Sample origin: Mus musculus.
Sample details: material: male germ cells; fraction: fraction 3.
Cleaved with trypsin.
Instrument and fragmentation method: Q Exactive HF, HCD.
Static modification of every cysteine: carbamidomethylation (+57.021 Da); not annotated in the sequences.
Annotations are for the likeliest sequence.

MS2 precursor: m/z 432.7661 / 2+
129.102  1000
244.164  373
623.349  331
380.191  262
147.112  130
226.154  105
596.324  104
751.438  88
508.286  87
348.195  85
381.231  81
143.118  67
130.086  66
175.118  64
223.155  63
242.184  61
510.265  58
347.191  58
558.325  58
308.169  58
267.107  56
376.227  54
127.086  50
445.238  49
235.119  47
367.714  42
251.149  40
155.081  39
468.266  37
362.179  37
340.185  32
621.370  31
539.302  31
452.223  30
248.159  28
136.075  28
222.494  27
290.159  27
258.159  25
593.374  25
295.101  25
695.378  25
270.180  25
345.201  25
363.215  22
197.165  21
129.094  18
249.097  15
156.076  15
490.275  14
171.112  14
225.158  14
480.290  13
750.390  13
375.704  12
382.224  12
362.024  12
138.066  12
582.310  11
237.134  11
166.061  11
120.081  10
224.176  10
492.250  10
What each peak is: y1-H2O (129.102), y1-NH3 (130.086), y1 (147.112), b2-H2O (224.176), b2-NH3 (225.158), y2-H2O (226.154), b2 (242.184), y2 (244.164), internal LEH-H2O (362.179), y3-H2O (363.215), y6-NH3++ (367.714), y6++ (376.227), internal LEH (380.191), y4-H2O (492.250), internal KLEH (508.286), y4 (510.265), a5 (593.374), b5 (621.370), y5 (623.349), y6 (751.438)
Proposed sequence: LKLEHPK
Assignment confidence: 0.99
Elemental formula: C40H69N11O10
Theoretical neutral mass: 863.5229 Da
Matched intensity: 65%
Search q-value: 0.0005
From protein: [Pyruvate dehydrogenase [acetyl-transferring]]-phosphatase 1, mitochondrial (Pdp1, Q3UV70)
Residues: 325-331
Species: Mus musculus
Observed mass: 863.518 Da
Residues whose order the peaks leave open: E4-H5